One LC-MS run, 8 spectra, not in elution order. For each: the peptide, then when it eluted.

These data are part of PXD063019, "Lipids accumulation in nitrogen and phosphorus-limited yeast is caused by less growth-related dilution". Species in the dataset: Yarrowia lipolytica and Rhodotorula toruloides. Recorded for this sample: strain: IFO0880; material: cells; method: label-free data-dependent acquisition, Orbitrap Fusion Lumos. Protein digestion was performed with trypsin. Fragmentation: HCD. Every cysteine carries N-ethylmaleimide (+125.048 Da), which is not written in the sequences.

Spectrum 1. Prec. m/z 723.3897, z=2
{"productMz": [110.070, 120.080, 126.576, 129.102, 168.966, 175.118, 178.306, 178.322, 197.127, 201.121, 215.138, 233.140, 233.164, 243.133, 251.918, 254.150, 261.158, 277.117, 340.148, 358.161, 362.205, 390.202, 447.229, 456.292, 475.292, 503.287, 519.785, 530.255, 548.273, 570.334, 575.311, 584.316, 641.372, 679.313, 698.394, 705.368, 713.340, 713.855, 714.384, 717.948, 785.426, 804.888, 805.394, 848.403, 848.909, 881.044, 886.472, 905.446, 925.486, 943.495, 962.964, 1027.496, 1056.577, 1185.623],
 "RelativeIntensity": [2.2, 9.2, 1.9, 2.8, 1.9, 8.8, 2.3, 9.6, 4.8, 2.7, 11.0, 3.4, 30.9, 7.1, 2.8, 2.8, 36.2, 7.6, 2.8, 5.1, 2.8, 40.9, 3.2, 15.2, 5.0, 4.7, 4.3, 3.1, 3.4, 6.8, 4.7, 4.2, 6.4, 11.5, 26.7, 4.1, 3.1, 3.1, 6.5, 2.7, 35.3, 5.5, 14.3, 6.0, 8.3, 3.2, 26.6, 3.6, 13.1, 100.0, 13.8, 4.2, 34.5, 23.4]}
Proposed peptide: LFEIGTSGANPAIR
Probability: 99%
Marked peaks:
- y10, 943.495
- b3, 390.202
- b2, 261.158
- y8, 785.426
- y11, 1056.577
- a2, 233.164
- y7, 698.394
- y9, 886.472
- y12, 1185.623
- y4, 456.292
- y10-H2O, 925.486
- internal EI-CO, 215.138
- F immonium, 120.080
- y1, 175.118
- internal FE, 277.117
- internal EI, 243.133
- y5, 570.334
- p-H2O++, 714.384
- y6, 641.372
- a4, 475.292
- b4, 503.287
- y11-H2O++, 519.785
- a3, 362.205
Recorded at 61.9 min

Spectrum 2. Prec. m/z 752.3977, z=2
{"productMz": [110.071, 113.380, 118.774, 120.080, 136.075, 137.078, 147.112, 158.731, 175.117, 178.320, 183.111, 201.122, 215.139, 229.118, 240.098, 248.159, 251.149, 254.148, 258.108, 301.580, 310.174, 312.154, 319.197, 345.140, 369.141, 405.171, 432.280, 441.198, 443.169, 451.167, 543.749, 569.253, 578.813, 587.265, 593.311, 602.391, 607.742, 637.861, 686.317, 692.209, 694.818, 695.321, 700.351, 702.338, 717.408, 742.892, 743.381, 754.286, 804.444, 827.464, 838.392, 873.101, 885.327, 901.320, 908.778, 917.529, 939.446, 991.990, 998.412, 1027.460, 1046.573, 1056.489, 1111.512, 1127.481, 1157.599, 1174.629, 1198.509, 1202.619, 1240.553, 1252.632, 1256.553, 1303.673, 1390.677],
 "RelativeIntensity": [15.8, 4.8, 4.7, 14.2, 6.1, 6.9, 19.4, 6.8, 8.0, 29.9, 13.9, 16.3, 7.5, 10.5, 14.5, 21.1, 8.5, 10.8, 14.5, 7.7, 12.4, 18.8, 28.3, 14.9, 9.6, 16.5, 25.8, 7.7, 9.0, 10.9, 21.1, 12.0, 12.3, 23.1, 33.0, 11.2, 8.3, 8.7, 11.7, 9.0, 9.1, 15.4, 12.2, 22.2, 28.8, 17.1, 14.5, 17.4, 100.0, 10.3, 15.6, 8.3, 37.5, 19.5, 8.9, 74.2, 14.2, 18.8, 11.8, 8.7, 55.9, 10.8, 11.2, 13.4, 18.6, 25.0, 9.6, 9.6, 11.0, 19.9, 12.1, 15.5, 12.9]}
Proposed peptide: LSEQELSDAVLATK
Probability: 99%
Marked peaks:
- y8, 804.444
- y9, 917.529
- y10, 1046.573
- y7, 717.408
- y3, 319.197
- y4, 432.280
- y11, 1174.629
- b5, 587.265
- y2, 248.159
- y1, 147.112
- b3-H2O, 312.154
- y11-NH3, 1157.599
- b2, 201.122
- y12, 1303.673
- internal SEQ, 345.140
- internal EQ-H2O, 240.098
- internal EQ, 258.108
- p-H2O++, 743.381
- b2-H2O, 183.111
- y11-H2O++, 578.813
- b6, 700.351
- b5-H2O, 569.253
- y6, 602.391
- b4-NH3, 441.198
Recorded at 62.6 min

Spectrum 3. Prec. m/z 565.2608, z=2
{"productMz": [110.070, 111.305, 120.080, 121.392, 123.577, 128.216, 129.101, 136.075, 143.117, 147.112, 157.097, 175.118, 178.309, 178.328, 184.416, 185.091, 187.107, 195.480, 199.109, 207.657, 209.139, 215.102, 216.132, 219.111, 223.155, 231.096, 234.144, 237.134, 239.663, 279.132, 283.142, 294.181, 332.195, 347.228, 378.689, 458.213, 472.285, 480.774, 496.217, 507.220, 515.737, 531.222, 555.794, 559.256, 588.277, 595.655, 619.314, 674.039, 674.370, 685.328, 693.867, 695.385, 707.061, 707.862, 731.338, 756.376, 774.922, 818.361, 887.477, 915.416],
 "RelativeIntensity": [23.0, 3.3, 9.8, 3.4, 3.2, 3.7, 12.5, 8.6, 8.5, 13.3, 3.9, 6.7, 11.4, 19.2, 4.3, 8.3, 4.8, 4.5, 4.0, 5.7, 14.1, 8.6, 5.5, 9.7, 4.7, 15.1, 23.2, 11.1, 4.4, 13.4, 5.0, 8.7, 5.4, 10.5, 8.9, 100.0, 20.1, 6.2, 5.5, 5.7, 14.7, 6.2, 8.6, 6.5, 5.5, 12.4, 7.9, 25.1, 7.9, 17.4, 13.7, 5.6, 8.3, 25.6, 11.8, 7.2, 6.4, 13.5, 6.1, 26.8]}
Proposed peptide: VDPSSLYHPD
Probability: 99%
Marked peaks:
- y8++, 458.213
- y8, 915.416
- H immonium, 110.070
- internal PSSLYH, 685.328
- y2, 231.096
- y9++, 515.737
- y7, 818.361
- y6, 731.338
- Y immonium, 136.075
- b2, 215.102
- y4, 531.222
- a2, 187.107
Recorded at 45.1 min

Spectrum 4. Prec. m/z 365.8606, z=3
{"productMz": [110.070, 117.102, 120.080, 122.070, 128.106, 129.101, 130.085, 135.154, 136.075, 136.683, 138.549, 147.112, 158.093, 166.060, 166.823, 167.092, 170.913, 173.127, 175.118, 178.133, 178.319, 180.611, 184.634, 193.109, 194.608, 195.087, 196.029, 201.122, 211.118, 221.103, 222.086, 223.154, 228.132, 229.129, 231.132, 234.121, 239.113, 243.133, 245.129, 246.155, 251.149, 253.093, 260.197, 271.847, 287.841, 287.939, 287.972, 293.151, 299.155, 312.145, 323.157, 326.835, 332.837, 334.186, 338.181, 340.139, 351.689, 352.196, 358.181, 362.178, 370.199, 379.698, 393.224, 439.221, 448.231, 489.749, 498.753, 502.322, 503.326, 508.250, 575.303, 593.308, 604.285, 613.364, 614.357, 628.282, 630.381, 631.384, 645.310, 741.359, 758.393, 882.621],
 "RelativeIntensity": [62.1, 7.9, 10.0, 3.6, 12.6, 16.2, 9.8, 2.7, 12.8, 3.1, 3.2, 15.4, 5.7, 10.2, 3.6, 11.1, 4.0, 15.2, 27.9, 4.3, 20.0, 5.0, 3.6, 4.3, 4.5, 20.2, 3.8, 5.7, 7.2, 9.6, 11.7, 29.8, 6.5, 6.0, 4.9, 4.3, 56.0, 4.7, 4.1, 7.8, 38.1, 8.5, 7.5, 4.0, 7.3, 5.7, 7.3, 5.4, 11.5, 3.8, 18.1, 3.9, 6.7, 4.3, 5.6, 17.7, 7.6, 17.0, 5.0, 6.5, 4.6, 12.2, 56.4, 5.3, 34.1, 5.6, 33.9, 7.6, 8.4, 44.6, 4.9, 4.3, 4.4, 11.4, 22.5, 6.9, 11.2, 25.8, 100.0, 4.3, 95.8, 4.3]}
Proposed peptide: VTHLHDFAR
Probability: 99%
Marked peaks:
- y5, 645.310
- y6, 758.393
- H immonium, 110.070
- y3, 393.224
- internal TH, 239.113
- y4, 508.250
- internal HL, 251.149
- y7++, 448.231
- y8++, 498.753
- internal HL-CO, 223.154
- y1, 175.118
- y5++, 323.157
- internal THL, 352.196
- a2, 173.127
- y6++, 379.698
- y7+++, 299.155
- F immonium, 120.080
- internal TH-H2O, 221.103
- internal HD, 253.093
- y2, 246.155
- internal TH-CO, 211.118
- y5-NH3, 628.282
- y8+++, 332.837
- y2-NH3, 229.129
- y1-NH3, 158.093
- b2, 201.122
- y8-H2O++, 489.749
- b3, 338.181
- y7-H2O++, 439.221
- internal THL-H2O, 334.186
- y6-NH3, 741.359
Recorded at 33.5 min

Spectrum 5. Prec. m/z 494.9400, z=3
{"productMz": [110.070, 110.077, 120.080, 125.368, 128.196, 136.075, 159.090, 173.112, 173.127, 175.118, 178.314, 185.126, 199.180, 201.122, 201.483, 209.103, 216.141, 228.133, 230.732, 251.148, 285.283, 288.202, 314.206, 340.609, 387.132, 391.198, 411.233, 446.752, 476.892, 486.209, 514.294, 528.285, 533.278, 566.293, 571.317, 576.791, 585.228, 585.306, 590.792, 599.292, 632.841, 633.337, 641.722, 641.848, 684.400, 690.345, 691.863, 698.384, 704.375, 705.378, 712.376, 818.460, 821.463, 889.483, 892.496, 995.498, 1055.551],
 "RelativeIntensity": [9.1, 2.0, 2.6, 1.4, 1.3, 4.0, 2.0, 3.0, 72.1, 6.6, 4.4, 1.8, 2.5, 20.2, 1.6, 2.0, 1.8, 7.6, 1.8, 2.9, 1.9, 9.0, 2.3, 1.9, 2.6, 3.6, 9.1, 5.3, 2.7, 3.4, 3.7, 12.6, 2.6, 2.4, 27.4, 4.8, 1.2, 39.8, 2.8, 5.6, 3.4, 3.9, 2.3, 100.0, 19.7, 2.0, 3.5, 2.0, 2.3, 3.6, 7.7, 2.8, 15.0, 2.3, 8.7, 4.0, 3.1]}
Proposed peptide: SLLNYAHLGPEIR
Probability: 95%
Other possibilities: SLLNYAHIGPEIR 5%
The I/L forms fit the peaks equally well.
Marked peaks, taking the likeliest candidate:
- y11++, 641.848
- a2, 173.127
- y10++, 585.306
- y5, 571.317
- b2, 201.122
- y6, 684.400
- y7, 821.463
- y9++, 528.285
- H immonium, 110.070
- y7++, 411.233
- y2, 288.202
- y8, 892.496
- internal LN, 228.133
- y1, 175.118
- y8++, 446.752
- y10-NH3++, 576.791
- Y immonium, 136.075
- y11-NH3++, 633.337
- y4, 514.294
- b7-H2O++, 391.198
- internal NYAH, 486.209
- y11-H2O++, 632.841
- y9, 1055.551
- internal HL, 251.148
- b3, 314.206
- internal AH, 209.103
- y12++, 698.384
Recorded at 63.1 min

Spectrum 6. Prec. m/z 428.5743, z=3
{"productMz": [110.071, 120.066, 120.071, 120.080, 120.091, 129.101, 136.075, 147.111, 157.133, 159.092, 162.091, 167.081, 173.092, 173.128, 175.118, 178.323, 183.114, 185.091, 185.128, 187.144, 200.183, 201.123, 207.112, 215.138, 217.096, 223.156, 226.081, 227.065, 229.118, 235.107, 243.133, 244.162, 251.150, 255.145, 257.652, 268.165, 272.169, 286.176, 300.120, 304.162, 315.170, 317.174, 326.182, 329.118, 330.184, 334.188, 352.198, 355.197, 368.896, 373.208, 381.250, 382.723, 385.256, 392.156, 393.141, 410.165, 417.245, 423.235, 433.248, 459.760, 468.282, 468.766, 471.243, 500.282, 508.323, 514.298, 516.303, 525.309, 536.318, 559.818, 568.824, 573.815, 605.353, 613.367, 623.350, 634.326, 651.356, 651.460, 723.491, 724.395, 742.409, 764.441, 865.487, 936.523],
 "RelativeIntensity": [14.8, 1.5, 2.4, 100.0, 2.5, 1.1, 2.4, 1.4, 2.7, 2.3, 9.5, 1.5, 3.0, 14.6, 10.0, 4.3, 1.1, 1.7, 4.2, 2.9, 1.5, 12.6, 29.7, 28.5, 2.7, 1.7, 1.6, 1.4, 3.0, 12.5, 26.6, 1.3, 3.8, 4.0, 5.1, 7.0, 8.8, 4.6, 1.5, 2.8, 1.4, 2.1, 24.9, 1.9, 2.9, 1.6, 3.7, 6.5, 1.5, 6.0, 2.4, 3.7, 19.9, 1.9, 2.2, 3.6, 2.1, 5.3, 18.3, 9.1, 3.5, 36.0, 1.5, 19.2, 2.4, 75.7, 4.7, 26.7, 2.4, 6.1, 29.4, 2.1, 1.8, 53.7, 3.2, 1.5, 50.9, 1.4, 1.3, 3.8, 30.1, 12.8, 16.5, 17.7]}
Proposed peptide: FSLATIHPIER
Probability: 99%
Marked peaks:
- F immonium, 120.080
- y4, 514.298
- y5, 651.356
- y8++, 468.766
- a2, 207.112
- y10++, 568.824
- internal TI, 215.138
- y9++, 525.309
- internal IE, 243.133
- y5++, 326.182
- y7++, 433.248
- y8, 936.523
- y7, 865.487
- H immonium, 110.071
- internal SL-CO, 173.128
- y6, 764.441
- internal SL, 201.123
- b2, 235.107
- y1, 175.118
- y8-H2O++, 459.760
- internal LAT-H2O, 268.165
- y10-H2O++, 559.818
- internal SLAT, 373.208
- internal ATIH, 423.235
- y4++, 257.652
- y9-H2O++, 516.303
- internal LAT, 286.176
- internal LA, 185.128
- internal IH, 251.150
- internal TIH, 352.198
- y6++, 382.723
- internal AT, 173.092
- internal TI-CO, 187.144
- b3-H2O, 330.184
- y2, 304.162
- internal LA-CO, 157.133
- b2-H2O, 217.096
- y5-H2O++, 317.174
- y3, 417.245
- internal IH-CO, 223.156
- internal TIH-H2O, 334.188
- y5-NH3, 634.326
- internal SL-H2O, 183.114
Recorded at 57.3 min

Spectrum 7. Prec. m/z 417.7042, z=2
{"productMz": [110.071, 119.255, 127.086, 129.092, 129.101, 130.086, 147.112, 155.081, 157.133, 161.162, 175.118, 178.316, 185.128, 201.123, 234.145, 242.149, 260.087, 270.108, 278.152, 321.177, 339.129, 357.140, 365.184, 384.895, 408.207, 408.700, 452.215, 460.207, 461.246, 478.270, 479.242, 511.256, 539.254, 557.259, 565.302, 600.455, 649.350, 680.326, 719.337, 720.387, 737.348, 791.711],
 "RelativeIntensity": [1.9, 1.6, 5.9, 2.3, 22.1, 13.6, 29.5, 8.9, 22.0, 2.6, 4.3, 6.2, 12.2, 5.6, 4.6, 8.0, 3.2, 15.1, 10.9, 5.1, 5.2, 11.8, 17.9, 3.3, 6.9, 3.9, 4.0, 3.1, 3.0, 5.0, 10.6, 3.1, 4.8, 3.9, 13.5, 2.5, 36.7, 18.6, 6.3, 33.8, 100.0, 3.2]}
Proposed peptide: PGDSISMK
Probability: 98%
Marked peaks:
- y7, 737.348
- y1, 147.112
- y1-H2O, 129.101
- y6, 680.326
- y3, 365.184
- b3, 270.108
- y1-NH3, 130.086
- y5, 565.302
- b4, 357.140
- y2, 278.152
- b2, 155.081
- y7-H2O, 719.337
- a2, 127.086
- internal SI, 201.123
- b4-H2O, 339.129
- y4, 478.270
- b5-H2O, 452.215
- p-H2O++, 408.700
- b6, 557.259
- internal GDS, 260.087
- y4-NH3, 461.246
Recorded at 23.9 min

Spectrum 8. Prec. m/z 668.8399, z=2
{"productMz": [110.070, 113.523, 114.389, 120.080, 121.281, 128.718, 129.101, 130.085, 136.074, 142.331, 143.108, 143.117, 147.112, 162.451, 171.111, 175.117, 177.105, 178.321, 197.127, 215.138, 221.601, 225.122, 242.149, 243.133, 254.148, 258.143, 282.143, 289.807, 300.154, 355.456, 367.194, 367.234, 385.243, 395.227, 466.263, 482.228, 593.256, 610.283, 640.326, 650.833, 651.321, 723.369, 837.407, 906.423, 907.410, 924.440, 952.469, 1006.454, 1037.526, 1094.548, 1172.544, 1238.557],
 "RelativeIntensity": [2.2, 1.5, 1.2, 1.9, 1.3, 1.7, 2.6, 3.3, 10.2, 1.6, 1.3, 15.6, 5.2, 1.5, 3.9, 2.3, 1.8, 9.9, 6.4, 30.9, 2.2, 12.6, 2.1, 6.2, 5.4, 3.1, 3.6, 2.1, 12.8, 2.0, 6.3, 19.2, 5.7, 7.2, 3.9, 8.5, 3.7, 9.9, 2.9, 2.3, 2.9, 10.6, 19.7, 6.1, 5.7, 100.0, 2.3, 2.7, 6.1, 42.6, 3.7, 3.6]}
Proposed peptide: ELGISNLQN(deam)GYK
Probability: 99%
Marked peaks:
- y8, 924.440
- y10, 1094.548
- a2, 215.138
- y7, 837.407
- internal LG-CO, 143.117
- b3, 300.154
- b2-H2O, 225.122
- y6, 723.369
- Y immonium, 136.074
- y5, 610.283
- y4, 482.228
- b4-H2O, 395.227
- y3, 367.194
- b2, 243.133
- y9, 1037.526
- y8-H2O, 906.423
- y8-NH3, 907.410
- y1, 147.112
- internal LG, 171.111
- b11-H2O, 1172.544
- y5-NH3, 593.256
- b3-H2O, 282.143
- y1-NH3, 130.085
- internal GIS, 258.143
- y1-H2O, 129.101
- b9-H2O, 952.469
- internal LQ, 242.149
Recorded at 53.6 min